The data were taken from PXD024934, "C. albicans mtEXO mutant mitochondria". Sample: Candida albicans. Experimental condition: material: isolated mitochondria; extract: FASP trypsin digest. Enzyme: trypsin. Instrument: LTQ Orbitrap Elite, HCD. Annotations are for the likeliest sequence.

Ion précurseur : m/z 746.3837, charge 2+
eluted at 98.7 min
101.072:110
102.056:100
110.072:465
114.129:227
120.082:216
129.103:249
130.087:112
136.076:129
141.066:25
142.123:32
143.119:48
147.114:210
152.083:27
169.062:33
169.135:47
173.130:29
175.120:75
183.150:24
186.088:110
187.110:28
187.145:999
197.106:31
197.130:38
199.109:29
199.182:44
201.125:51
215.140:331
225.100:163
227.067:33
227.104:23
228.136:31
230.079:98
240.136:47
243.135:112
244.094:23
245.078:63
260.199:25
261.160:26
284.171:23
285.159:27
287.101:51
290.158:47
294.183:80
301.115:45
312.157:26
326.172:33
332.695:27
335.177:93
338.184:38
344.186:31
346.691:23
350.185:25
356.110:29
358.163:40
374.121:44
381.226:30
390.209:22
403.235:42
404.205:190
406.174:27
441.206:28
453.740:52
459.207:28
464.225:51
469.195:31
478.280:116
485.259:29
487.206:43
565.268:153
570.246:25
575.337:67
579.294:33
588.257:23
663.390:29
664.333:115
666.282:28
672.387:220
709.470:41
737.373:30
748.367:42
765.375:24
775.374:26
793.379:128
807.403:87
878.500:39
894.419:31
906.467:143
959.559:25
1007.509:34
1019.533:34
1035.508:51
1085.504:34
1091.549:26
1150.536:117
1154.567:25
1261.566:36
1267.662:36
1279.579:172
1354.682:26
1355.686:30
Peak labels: 147.114: y1+ | 294.183: y2+ | 765.375: y6+ | 894.419: y7+ | 1007.509: y8+ | 1154.567: y9+ | 1267.662: y10+ | 1354.682: y11+ | 225.100: b2+ | 338.184: b3+ | 485.259: b4+ | 1085.504: b9+ | 129.103: y1-H2O+ | 130.087: y1-NH3+ | 748.367: y6-NH3+ | 664.333: b11-H2O++ | 197.106: a2+ | 737.373: precursor-H2O++ | 358.163: internal-DEL | 102.056: Imm-E | 110.072: Imm-H | 120.082: Imm-F | 1355.686: y11+ isotope
Peptide candidates:
  HSLFIENDELFK | firm, 99%
PTMs: none
Theoretical neutral mass: 1490.7405 Da
Precursor mass error: +8.2 ppm
Explained intensity: 28%
Bond coverage: 9 of 11
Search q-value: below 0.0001
From protein: Acylglycerol lipase (CAALFM_C109980CA, A0A1D8PEQ8)
Location: 280-291
Species: Candida albicans
Probably co-isolated: TLEDELEVTEGMK, charge 2, m/z 747.36; its peaks: 215.140: b2+ | 335.177: y3+ | 344.186: b3+ | 459.207: b4+ | 565.268: y5+ | 588.257: b5+ | 793.379: y7+ | 906.467: y8+ | 1035.508: y9+ | 1150.536: y10+ | 1279.579: y11+